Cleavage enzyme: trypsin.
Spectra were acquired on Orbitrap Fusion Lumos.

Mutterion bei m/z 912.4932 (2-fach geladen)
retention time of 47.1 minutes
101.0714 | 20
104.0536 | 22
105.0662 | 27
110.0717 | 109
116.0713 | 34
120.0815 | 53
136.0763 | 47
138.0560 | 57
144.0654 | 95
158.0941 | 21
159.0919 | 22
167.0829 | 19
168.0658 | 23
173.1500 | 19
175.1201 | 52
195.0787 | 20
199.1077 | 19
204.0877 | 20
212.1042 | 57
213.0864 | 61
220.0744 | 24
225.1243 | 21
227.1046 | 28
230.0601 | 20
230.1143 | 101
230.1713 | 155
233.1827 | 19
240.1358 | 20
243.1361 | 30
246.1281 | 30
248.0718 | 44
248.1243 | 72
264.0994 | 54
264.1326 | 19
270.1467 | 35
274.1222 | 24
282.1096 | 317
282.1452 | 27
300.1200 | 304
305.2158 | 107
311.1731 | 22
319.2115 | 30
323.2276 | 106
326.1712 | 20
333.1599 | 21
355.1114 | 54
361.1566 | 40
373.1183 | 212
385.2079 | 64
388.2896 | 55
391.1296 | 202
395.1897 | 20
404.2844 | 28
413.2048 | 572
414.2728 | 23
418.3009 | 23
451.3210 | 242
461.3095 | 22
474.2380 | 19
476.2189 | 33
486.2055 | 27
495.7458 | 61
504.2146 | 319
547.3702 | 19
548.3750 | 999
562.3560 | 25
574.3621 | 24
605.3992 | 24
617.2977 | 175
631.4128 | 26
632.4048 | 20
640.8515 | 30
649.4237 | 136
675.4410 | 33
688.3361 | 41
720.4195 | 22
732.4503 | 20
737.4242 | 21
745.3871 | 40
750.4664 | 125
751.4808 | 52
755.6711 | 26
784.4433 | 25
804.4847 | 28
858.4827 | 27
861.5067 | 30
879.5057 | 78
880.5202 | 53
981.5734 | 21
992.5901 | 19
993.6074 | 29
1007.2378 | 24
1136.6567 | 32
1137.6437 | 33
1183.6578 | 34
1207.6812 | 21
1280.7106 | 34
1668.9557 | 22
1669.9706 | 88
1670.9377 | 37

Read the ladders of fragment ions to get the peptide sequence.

For precursor m/z 912.4932 and charge 2+: neutral mass 1822.972 Da.

y ladder from the C-terminus, baseline water + proton = 19.018:
y1 451.3210: +432.3032 = K(+304.21)
y2 548.3750: +97.0540 = P
y3 649.4237: +101.0487 = T
y4 750.4664: +101.0427 = T
y5 879.5057: +129.0393 = E
y6 992.5901: +113.0844 = L/I
y8 1136.6567: +144.0666 = maybe G + S; order not shown
y9 1207.6812: +71.0245 = A
Subtract the last y ion from the whole peptide (MH+): 616.30 = a stretch of undetermined residues

b ladder as read from the N-terminus, with a proton (1.007) as the base:
b1 144.0654: +143.0581 = T with the terminal +42.01
b3 391.1296: +247.0642 = maybe C(+57.02) + S; order not shown
b4 504.2146: +113.0850 = L/I
b5 617.2977: +113.0831 = L/I
b6 688.3361: +71.0384 = A

That gives [Acetyl]-T(247.0642 Da)LLA(144.0666 Da)LETTPK[TMTpro]; these steps do not settle the rest. Each L may be isoleucine.

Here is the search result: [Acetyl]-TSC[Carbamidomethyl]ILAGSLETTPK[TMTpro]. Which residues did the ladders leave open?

247.0642 = SC[Carbamidomethyl] (calculated 247.063)
144.0666 = GS (calculated 144.053)
The whole peptide comes to 1822.967 Da, against 1822.972 measured.

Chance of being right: 0.99
Identified fragments: 451.3210 y1, 548.3750 y2, 649.4237 y3, 750.4664 y4, 879.5057 y5, 992.5901 y6, 1136.6567 y8, 1207.6812 y9, 144.0654 b1, 391.1296 b3, 504.2146 b4, 617.2977 b5, 688.3361 b6, 631.4128 y3-H2O, 632.4048 y3-NH3, 732.4503 y4-H2O, 861.5067 y5-H2O, 213.0864 b2-H2O, 373.1183 b3-H2O, 486.2055 b4-H2O, 116.0713 a1, 476.2189 a4, 199.1077 int. TP, 220.0744 int. SC[Carbamidomethyl]-CO, 225.1243 int. LE-H2O, 230.0601 int. SC[Carbamidomethyl]-H2O, 243.1361 int. LE, 246.1281 int. C[Carbamidomethyl]I-CO, 248.0718 int. SC[Carbamidomethyl], 274.1222 int. C[Carbamidomethyl]I, 361.1566 int. SC[Carbamidomethyl]I, 474.2380 int. SC[Carbamidomethyl]IL, 305.2158 whole tag